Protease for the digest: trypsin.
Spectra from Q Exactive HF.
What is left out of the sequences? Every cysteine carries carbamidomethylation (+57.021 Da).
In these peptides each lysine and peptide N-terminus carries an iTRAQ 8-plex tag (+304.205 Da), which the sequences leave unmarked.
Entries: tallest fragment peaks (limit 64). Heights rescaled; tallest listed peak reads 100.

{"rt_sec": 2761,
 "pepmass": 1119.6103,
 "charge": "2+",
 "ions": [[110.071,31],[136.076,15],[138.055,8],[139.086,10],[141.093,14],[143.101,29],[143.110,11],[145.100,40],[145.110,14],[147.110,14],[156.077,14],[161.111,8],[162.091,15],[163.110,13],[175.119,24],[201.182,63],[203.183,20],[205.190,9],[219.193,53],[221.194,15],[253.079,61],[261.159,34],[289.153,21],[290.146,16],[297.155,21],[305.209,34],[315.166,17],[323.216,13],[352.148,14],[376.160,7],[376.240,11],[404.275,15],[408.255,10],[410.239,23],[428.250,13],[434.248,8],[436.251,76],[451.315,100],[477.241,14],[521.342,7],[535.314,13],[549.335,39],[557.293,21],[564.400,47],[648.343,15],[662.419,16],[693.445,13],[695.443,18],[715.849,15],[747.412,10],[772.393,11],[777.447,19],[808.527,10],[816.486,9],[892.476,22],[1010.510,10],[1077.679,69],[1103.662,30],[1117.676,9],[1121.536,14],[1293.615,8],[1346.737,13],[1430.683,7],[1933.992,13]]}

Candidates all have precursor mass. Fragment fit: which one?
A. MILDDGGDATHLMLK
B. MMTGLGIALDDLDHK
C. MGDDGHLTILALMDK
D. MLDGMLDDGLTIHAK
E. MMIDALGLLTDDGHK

A, that is, MILDDGGDATHLMLK.

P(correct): 99%
What each peak is:
| m/z | ion |
|---|---|
| 110.07 | immonium H |
| 305.21 | tag ion |
| 408.26 | a1 |
| 436.25 | b1 |
| 451.32 | y1 |
| 521.34 | a2 |
| 549.34 | b2 |
| 564.40 | y2 |
| 662.42 | b3 |
| 695.44 | y3 |
| 715.85 | b11(2+) |
| 772.39 | b12(2+) |
| 777.45 | b4 |
| 808.53 | y4 |
| 892.48 | b5 |
| 1117.68 | y7 |
| 1121.54 | b8 |
| 1293.62 | b10 |
| 1346.74 | y10 |
| 1430.68 | b11 |